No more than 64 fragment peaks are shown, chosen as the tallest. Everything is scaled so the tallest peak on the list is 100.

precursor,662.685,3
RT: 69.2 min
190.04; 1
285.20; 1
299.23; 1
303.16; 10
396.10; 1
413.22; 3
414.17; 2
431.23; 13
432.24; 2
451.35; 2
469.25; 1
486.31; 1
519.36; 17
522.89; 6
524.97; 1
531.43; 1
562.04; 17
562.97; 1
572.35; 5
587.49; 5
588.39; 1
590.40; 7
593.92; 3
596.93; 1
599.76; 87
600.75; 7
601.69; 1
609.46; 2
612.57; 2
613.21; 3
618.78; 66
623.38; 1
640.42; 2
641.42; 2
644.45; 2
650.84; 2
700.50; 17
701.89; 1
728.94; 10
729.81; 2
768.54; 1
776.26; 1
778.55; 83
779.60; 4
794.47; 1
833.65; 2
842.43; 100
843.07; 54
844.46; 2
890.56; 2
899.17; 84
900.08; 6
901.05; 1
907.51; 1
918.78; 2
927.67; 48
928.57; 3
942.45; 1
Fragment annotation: 842.43 [b13^2+]; 899.17 [b14^2+]; 778.55 [b12^2+]; 927.67 [b15^2+]; 700.50 [b10^2+]; 431.23 [y4]; 303.16 [y3]; 728.94 [b11^2+]; 522.89 [b6^2+]; 572.35 [b7^2+]; 587.49 [y6]; 432.24 [y4 iso1]; 588.39 [y6 iso1]
First choice: (tmtpro)-EC(cam)ISIHVGQAGVQIGN, probability 99%
Formula: C78[13C]7H141N23[15N]2O27S
Intensity explained: 54%
Cleavages seen: 8 of 15
Neutral mass: 1985.033 Da
Order not fixed by the main ion series: E1-H6, G8-A10

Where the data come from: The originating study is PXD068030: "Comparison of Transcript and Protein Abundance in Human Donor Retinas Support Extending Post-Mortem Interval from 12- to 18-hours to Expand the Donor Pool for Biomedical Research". The specimen is from Homo sapiens. Recorded for this sample: material: retina (macular punch inferior to fovea); mixed in multiplex: post-mortem interval 12 h and 18 h, 7 donors; fraction: high pH fraction 24% acetonitrile. Enzyme used for proteolysis: trypsin. Precursors were fragmented using CID; instrument: Orbitrap Eclipse. Fragment masses are of low resolution, good to about 0.5 m/z.